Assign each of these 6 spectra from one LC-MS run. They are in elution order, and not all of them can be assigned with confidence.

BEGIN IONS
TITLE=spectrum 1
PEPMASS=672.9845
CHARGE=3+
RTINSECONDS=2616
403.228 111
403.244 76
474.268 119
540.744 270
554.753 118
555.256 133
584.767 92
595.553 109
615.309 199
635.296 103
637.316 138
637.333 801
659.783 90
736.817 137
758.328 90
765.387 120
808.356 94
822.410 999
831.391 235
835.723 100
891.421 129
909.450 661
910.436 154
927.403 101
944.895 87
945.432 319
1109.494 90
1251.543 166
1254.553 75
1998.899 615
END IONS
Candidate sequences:
1) KN(deam)GQVSTDNYSGQYALDR | 90%
Cleavages seen: 9 of 17
Observed mass: 2015.932 Da
Fragment assignments: 822.410 [y7], 637.333 [y5], 909.450 [y8], 945.432 [b9], 831.391 [b8], 615.309 [b6], 736.817 [y13-NH3++], 555.256 [b10++ M+1], 891.421 [y8-H2O], 765.387 [y6], 474.268 [y4], 554.753 [b10++], 403.228 [y3], 927.403 [b9-H2O], 584.767 [y10-H2O++]

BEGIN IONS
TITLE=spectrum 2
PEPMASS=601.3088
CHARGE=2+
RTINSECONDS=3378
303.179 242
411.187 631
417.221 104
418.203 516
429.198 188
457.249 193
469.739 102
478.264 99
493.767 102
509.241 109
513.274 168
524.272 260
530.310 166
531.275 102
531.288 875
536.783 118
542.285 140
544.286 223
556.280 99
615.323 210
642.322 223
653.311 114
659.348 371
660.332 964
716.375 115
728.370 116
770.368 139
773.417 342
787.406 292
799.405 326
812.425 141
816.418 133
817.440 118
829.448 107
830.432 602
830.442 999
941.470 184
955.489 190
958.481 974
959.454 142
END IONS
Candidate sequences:
1) EIEGLELN(deam)AGR | 98%
Cleavages seen: 7 of 10
Observed mass: 1200.603 Da
Fragment assignments: 660.332 [y6], 531.288 [y5], 411.187 [b4-H2O], 830.432 [y8], 418.203 [y4], 773.417 [y7], 524.272 [b5-H2O], 303.179 [y3], 642.322 [y6-H2O], 429.198 [b4], 941.470 [y9-H2O], 812.425 [y8-H2O], 542.285 [b5], 536.783 [y10++], 653.311 [b6-H2O]

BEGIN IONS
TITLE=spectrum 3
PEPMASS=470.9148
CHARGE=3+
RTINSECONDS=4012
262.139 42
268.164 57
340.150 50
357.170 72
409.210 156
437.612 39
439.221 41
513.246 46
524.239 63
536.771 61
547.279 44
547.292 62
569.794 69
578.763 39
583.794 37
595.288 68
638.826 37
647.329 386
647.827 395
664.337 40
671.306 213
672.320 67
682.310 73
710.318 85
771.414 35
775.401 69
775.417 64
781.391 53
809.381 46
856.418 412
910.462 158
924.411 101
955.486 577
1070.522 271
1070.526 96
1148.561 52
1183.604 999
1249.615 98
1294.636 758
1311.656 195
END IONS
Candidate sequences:
1) VQLDVK(cam)FDFDK | 90%
Cleavages seen: 9 of 10
Observed mass: 1409.723 Da
Fragment assignments: 1183.604 [y9], 1294.636 [y10-NH3], 955.486 [y7], 856.418 [y6], 647.827 [y10-NH3++], 647.329 [y10-H2O++], 1070.522 [y8], 671.306 [y5], 1311.656 [y10], 409.210 [y3], 595.288 [internal-K(cam)FDF], 524.239 [y4], 547.292 [internal-DVK(cam)F], 262.139 [y2], 439.221 [b4-NH3], 583.794 [y9-NH3++]

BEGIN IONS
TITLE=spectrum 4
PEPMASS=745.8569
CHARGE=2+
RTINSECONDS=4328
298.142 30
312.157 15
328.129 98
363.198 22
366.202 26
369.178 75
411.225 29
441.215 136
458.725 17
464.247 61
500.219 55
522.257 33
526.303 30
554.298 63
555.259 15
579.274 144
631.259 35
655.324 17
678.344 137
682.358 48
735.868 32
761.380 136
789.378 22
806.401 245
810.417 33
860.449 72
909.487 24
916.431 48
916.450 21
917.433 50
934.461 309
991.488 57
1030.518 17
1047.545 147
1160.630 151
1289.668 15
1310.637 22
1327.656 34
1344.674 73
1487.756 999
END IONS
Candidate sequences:
1) FTLFDSEEAAMAR picked at isotope +3 | 60%
2) another sequence or form | 40%
Observed mass: 1489.699 Da (M+3 peak)
Fragment assignments: no assignments

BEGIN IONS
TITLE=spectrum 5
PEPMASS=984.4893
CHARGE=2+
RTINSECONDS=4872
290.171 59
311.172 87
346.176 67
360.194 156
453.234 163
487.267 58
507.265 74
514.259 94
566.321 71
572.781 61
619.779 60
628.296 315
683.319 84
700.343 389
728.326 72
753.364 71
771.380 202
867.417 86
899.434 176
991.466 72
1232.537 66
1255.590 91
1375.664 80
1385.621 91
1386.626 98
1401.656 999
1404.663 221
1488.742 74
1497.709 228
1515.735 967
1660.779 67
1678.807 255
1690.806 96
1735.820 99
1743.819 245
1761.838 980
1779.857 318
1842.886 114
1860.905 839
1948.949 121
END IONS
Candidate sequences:
1) AVSAWNAAQNNQFIYTVA | 90%
Cleavages seen: 8 of 17
Observed mass: 1966.964 Da
Fragment assignments: 1761.838 [b16-H2O], 1515.735 [b14], 1860.905 [b17-H2O], 700.343 [b7], 1779.857 [b16], 1678.807 [b15], 1497.709 [b14-H2O], 771.380 [b8], 899.434 [b9], 453.234 [y4], 1386.626 [b13-NH3 M+1], 1385.621 [b13-NH3], 1255.590 [b12], 311.172 [b4-H2O], 683.319 [b7-NH3], 753.364 [b8-H2O], 566.321 [y5], 1660.779 [b15-H2O], 290.171 [y3]

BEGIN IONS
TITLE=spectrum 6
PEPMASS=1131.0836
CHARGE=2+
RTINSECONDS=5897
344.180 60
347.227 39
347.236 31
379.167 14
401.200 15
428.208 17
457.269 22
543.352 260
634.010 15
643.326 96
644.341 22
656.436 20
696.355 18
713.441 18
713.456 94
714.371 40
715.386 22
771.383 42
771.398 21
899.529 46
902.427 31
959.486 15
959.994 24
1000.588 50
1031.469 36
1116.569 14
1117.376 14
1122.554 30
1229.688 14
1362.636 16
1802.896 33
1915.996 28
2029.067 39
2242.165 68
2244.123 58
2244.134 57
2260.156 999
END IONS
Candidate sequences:
1) TEILGEAGMEDLTWGLPVSLK picked at isotope +2 | 99%
Cleavages seen: 14 of 20
Observed mass: 2260.153 Da (M+2 peak)
Fragment assignments: 543.352 [y5], 643.326 [b6], 713.456 [y7], 344.180 [b3], 1000.588 [y9], 899.529 [y8], 771.383 [b8], 714.371 [b7], 347.227 [y3], 2029.067 [y19], 1031.469 [b10], 1802.896 [y17], 902.427 [b9], 1915.996 [y18], 457.269 [b4], 656.436 [y6], 696.355 [b7-H2O]

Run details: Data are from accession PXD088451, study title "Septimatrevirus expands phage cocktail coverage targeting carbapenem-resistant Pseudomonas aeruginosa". The sample was digested using trypsin. MS/MS acquired on timsTOF HT.